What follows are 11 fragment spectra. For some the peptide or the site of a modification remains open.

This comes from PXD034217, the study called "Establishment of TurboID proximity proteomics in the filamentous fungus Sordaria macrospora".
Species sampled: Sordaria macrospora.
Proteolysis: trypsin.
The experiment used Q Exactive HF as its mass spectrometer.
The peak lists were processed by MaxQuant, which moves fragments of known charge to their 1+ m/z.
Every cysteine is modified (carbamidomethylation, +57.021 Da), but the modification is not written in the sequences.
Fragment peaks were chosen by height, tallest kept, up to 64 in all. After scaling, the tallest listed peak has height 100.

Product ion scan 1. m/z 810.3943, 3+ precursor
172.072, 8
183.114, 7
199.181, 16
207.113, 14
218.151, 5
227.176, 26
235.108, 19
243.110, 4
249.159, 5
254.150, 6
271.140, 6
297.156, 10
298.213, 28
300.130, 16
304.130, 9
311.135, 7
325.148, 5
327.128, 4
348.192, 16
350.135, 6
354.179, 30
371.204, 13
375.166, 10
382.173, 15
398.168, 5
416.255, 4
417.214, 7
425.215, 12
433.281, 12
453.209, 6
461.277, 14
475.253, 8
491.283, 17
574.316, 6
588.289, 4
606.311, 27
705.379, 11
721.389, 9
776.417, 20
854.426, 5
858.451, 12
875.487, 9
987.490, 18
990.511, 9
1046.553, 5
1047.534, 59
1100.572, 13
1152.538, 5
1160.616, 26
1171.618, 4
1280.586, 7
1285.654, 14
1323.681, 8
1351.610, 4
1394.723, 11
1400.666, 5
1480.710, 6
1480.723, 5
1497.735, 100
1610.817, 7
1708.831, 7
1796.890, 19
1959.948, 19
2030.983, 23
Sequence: GANGVAYAS[Formyl]LPDNAIEHFVEQAK
ID confidence: good, 85%
Marked peaks: 218.151: y(2)+; 243.110: b(3)+; 271.140: internal-NGV; 300.130: b(4)+; 327.128: internal-PDN; 350.135: internal-YAS[Formyl]; 382.173: b(5)-NH3+; 398.168: internal-PDNA; 453.209: b(6)-NH3+; 475.253: y(4)+; 574.316: y(5)+; 721.389: y(6)+; 854.426: y(15)-H2O++; 858.451: y(7)+; 987.490: y(8)+; 1100.572: y(9)+; 1171.618: y(10)+; 1285.654: y(11)+; 1400.666: y(12)+; 1480.710: y(13)-NH3+; 1497.735: y(13)+; 1610.817: y(14)+; 1708.831: y(15)-NH3+; 1796.890: y(16)+; 1959.948: y(17)+; 2030.983: y(18)+

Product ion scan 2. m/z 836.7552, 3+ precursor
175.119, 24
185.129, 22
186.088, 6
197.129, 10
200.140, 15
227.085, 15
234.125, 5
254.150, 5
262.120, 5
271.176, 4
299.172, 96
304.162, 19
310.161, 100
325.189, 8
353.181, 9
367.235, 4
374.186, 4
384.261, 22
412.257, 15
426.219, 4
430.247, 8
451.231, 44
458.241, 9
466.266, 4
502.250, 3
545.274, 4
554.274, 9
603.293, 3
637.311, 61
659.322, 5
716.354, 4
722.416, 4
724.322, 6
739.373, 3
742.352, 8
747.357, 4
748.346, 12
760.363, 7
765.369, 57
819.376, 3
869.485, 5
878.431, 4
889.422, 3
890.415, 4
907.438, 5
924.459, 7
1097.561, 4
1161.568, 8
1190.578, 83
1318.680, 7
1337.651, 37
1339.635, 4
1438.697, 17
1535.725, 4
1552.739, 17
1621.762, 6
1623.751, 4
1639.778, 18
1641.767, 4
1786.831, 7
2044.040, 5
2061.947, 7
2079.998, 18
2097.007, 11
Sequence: LANLPVNFSNTFK[Biotin]AQWFER
ID confidence: good, 90%
Marked peaks: 175.119: y(1)+; 185.129: b(2)+; 186.088: internal-AN; 197.129: internal-PV; 234.125: internal-NF-CO; 262.120: internal-NF; 271.176: a(3)+; 299.172: b(3)+; 304.162: y(2)+; 325.189: internal-NLP; 374.186: y(5)-H2O++; 384.261: a(4)+; 412.257: b(4)+; 426.219: internal-K[Biotin]A; 451.231: y(3)+; 458.241: internal-PVNF; 502.250: internal-FK[Biotin]; 545.274: internal-PVNFS; 554.274: internal-K[Biotin]AQ; 603.293: internal-TFK[Biotin]; 637.311: y(4)+; 722.416: b(7)+; 747.357: y(5)-H2O+; 748.346: y(5)-NH3+; 765.369: y(5)+; 819.376: y(6)-NH3+; 869.485: b(8)+; 1190.578: y(7)+; 1318.680: b(12)+; 1337.651: y(8)+; 1438.697: y(9)+; 1535.725: y(10)-NH3+; 1552.739: y(10)+; 1621.762: y(11)-H2O+; 1639.778: y(11)+; 1786.831: y(12)+; 2097.007: y(15)+

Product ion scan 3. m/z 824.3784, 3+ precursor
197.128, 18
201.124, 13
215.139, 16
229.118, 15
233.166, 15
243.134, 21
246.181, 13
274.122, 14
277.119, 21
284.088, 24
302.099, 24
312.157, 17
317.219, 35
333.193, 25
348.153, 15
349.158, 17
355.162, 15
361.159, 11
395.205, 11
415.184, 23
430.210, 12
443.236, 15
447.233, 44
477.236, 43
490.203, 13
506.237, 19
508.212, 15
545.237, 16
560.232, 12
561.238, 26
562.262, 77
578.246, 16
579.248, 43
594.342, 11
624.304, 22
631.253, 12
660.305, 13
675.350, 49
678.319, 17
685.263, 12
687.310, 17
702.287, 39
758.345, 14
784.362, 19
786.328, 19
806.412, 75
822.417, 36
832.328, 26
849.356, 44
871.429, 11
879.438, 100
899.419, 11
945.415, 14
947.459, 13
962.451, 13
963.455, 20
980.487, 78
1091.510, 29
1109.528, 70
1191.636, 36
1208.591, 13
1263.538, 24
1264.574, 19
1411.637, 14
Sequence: LCNS[Formyl]QAFIEGDVETGFIDNWK
ID confidence: good, 85%
Marked peaks: 201.124: internal-VE-CO; 215.139: internal-IE-CO; 229.118: internal-VE; 243.134: internal-IE; 274.122: b(2)+; 284.088: internal-EGD-H2O; 302.099: internal-EGD; 333.193: y(2)+; 415.184: internal-IEGD; 430.210: y(3)-NH3+; 447.233: y(3)+; 545.237: y(4)-NH3+; 562.262: y(4)+; 631.253: b(5)+; 675.350: y(5)+; 685.263: b(6)-NH3+; 702.287: b(6)+; 822.417: y(6)+; 832.328: b(7)-NH3+; 849.356: b(7)+; 879.438: y(7)+; 945.415: b(8)-NH3+; 962.451: b(8)+; 963.455: y(8)-NH3+; 980.487: y(8)+; 1091.510: y(9)-H2O+; 1109.528: y(9)+; 1208.591: y(10)+; 1263.538: b(11)+

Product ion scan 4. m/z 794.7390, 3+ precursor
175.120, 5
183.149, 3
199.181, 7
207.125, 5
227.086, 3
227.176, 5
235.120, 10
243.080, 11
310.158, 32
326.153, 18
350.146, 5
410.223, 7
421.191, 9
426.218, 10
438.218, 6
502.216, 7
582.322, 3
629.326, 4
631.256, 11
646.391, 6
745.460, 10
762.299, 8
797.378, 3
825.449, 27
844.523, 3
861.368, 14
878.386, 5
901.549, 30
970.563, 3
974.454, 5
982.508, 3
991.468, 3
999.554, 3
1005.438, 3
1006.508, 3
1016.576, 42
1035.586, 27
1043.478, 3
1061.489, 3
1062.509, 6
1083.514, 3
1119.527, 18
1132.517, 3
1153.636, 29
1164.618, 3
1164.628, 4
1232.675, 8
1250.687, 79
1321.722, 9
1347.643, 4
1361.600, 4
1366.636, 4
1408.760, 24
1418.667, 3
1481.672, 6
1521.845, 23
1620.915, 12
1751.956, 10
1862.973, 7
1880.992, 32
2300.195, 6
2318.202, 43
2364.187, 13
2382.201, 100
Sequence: DK[Biotin]HAAELAGVEPLPVEEVPR
ID confidence: tentative, 55%
Marked peaks: 175.120: y(1)+; 629.326: y(5)+; 825.449: y(7)+; 878.386: b(6)+; 991.468: b(7)+; 1035.586: y(9)+; 1062.509: b(8)+; 1119.527: b(9)+; 1164.628: y(10)+; 1347.643: b(11)+

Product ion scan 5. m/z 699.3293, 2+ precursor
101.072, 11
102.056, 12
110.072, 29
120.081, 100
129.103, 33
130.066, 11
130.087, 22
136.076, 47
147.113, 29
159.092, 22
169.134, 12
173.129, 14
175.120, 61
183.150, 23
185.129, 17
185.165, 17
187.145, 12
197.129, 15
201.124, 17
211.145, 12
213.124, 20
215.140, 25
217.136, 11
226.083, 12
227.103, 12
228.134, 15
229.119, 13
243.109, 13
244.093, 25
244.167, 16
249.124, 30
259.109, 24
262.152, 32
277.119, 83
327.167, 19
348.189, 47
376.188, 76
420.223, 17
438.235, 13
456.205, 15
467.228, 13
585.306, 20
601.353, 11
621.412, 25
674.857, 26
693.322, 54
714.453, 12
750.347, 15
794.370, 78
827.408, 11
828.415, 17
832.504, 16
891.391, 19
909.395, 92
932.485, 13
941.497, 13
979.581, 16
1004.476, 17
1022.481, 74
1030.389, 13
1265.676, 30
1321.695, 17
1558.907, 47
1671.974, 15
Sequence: [Formyl]-TFVIDTPEYER
ID confidence: fair, 80%
Next best: T[Formyl]FVIDTPEYER (speculative, 10%)
The fragments leave the site open.
Marked peaks, taking the likeliest candidate: 102.056: a(1)+; 120.081: imm. F; 136.076: imm. Y; 175.120: y(1)+; 201.124: internal-ID-CO; 227.103: internal-PE; 229.119: internal-ID; 249.124: a(2)+; 259.109: b(2)-H2O+; 277.119: b(2)+; 348.189: a(3)+; 376.188: b(3)+; 467.228: y(3)+; 693.322: y(5)+; 794.370: y(6)+; 891.391: y(7)-H2O+; 909.395: y(7)+; 1004.476: y(8)-H2O+; 1022.481: y(8)+

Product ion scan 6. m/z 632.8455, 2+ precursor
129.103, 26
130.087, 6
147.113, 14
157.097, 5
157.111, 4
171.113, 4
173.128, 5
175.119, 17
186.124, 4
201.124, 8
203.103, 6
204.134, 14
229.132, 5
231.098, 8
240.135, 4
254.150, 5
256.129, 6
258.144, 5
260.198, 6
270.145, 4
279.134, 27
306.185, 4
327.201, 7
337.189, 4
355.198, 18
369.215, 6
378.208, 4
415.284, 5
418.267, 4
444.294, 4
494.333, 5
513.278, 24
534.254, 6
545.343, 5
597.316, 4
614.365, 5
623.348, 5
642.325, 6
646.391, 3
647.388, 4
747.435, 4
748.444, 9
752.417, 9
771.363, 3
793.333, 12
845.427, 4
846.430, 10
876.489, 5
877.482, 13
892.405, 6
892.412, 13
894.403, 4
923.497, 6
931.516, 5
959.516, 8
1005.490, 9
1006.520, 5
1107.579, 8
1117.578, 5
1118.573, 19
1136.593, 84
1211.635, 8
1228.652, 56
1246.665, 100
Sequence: RLQDEEVILK plus a sodium ion in place of a proton (+21.982 Da), site not determined
ID confidence: good, 90%
Marked peaks: 129.103: y(1)-H2O+; 130.087: y(1)-NH3+; 147.113: y(1)+; 260.198: y(2)+; 513.278: b(4)+; 642.325: b(5)+; 752.417: y(6)+; 793.333: b(6)+; 892.412: b(7)+; 1005.490: b(8)+; 1118.573: b(9)+

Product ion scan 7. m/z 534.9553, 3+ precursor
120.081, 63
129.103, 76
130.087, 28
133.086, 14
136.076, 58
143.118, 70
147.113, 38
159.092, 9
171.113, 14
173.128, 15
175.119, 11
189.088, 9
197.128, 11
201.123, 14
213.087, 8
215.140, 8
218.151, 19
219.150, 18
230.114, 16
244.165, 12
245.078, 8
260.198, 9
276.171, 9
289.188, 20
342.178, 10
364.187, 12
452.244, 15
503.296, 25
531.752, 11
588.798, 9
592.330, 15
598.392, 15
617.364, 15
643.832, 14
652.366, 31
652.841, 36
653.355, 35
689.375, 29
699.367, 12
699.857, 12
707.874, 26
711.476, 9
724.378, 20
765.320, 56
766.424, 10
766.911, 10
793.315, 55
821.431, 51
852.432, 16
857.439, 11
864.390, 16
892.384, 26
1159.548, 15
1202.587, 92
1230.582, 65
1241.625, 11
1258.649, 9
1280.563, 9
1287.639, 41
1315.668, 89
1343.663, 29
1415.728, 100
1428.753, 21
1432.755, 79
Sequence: AVQNVNEVIGPALIK, carrying a calcium ion in place of two protons (+37.947 Da) at an undetermined site
ID confidence: good, 90%
Marked peaks: 129.103: y(1)-H2O+; 130.087: y(1)-NH3+; 143.118: a(2)+; 147.113: y(1)+; 171.113: b(2)+; 260.198: y(2)+; 342.178: internal-VQN; 598.392: y(6)+; 652.841: y(12)++; 707.874: y(13)-H2O++; 711.476: y(7)+; 765.320: a(7)+; 793.315: b(7)+; 864.390: a(8)+; 892.384: b(8)+; 1159.548: b(11)+; 1202.587: a(12)+; 1230.582: b(12)+; 1315.668: a(13)+; 1343.663: b(13)+; 1415.728: y(13)-NH3+; 1432.755: y(13)+

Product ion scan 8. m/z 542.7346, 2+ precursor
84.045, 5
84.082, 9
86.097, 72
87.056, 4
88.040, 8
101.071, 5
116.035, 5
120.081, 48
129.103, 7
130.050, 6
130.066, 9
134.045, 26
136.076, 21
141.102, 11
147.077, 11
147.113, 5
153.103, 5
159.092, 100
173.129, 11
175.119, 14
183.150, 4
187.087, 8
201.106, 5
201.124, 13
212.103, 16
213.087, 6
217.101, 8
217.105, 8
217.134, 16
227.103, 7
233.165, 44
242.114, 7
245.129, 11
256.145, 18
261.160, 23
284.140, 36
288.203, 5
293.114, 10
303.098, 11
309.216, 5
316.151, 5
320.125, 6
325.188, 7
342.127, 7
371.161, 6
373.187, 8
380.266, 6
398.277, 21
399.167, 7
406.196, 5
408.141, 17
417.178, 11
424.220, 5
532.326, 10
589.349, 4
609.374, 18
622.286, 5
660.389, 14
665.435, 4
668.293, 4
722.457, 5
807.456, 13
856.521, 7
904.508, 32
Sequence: FLYEDPWD
ID confidence: tentative, 50%
Marked peaks: 84.045: imm. E-H2O; 86.097: imm. L/I; 88.040: imm. D; 116.035: y(1)-H2O+; 120.081: imm. F; 134.045: y(1)+; 136.076: imm. Y; 159.092: imm. W; 213.087: internal-DP; 233.165: a(2)+; 256.145: internal-PW-CO; 261.160: b(2)+; 284.140: internal-PW; 293.114: internal-YE; 320.125: y(2)+; 342.127: internal-EDP; 399.167: y(3)-H2O+; 406.196: internal-LYE; 408.141: internal-YED; 417.178: y(3)+; 424.220: b(3)+; 668.293: b(5)+

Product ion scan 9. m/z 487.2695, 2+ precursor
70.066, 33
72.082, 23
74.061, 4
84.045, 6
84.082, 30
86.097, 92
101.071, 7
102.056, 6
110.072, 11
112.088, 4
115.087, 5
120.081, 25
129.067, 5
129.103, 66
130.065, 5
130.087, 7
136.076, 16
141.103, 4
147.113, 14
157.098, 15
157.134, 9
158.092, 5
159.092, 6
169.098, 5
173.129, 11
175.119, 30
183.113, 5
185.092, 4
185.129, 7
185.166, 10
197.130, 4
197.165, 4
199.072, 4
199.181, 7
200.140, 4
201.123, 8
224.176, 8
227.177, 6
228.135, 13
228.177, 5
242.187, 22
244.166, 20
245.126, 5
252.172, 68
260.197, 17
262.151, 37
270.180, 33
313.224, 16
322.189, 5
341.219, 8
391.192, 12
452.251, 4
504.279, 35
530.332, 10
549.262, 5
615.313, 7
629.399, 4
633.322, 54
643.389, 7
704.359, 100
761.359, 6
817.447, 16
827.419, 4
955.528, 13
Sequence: [Formyl]-KLAELESR
ID confidence: good, 85%
Marked peaks: 84.045: imm. E-H2O; 84.082: imm. K-NH3; 86.097: imm. L/I; 102.056: imm. E; 112.088: imm. R-NH3; 129.103: a(1)+; 157.098: b(1)+; 157.134: internal-LA-CO; 158.092: y(1)-NH3+; 175.119: y(1)+; 185.129: internal-LA; 242.187: a(2)+; 245.126: y(2)-NH3+; 252.172: b(2)-H2O+; 262.151: y(2)+; 270.180: b(2)+; 313.224: a(3)+; 341.219: b(3)+; 391.192: y(3)+; 452.251: b(4)-H2O+; 504.279: y(4)+; 615.313: y(5)-H2O+; 633.322: y(5)+; 704.359: y(6)+; 817.447: y(7)+

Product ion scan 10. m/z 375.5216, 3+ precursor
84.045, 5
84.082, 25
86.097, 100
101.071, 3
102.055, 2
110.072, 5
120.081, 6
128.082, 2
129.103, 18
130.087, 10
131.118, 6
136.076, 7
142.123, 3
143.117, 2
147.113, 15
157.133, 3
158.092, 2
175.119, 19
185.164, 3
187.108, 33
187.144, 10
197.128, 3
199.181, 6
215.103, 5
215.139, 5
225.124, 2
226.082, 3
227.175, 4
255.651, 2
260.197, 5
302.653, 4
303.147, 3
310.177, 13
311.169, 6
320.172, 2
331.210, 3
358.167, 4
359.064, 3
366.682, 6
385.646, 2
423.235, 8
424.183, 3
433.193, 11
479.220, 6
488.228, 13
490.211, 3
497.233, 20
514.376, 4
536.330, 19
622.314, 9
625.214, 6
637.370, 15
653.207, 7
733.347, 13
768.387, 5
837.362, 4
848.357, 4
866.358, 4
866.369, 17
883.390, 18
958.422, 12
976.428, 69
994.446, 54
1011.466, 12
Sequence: LQDEEVILK + a calcium ion in place of two protons (+37.947 Da) (site open)
ID confidence: good, 90%
Marked peaks: 84.045: imm. E-H2O; 84.082: imm. K-NH3; 86.097: imm. L/I; 101.071: imm. Q; 102.055: imm. E; 129.103: y(1)-H2O+; 130.087: y(1)-NH3+; 147.113: y(1)+; 187.144: y(3)++; 225.124: b(2)-NH3+; 260.197: y(2)+; 311.169: y(5)-H2O++; 320.172: y(5)++; 497.233: y(8)-H2O++; 622.314: y(5)-NH3+; 625.214: a(5)+; 653.207: b(5)+; 768.387: y(6)+; 994.446: y(8)-NH3+; 1011.466: y(8)+

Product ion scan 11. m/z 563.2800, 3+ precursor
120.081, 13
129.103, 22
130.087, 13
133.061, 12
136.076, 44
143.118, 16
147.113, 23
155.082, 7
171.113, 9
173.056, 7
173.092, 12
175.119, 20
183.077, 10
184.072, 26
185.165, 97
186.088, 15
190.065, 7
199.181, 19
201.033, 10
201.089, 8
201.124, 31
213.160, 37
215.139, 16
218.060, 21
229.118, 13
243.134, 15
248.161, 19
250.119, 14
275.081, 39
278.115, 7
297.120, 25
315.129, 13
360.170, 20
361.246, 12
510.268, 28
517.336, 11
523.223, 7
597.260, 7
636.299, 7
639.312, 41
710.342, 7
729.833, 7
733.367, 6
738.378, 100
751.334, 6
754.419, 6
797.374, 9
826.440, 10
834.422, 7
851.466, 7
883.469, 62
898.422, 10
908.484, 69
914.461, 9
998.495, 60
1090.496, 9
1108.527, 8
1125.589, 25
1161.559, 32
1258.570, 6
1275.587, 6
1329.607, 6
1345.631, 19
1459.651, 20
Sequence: VLEANYDGGS[Formyl]HGVLTK
ID confidence: good, 85%
Marked peaks: 129.103: y(1)-H2O+; 130.087: y(1)-NH3+; 136.076: imm. Y; 147.113: y(1)+; 185.165: a(2)+; 213.160: b(2)+; 248.161: y(2)+; 297.120: internal-EAN-H2O; 315.129: internal-EAN; 361.246: y(3)+; 517.336: y(5)+; 729.833: y(14)-NH3++; 826.440: y(8)+; 883.469: y(9)+; 998.495: y(10)+; 1161.559: y(11)+; 1258.570: y(12)-NH3+; 1275.587: y(12)+; 1329.607: y(13)-NH3+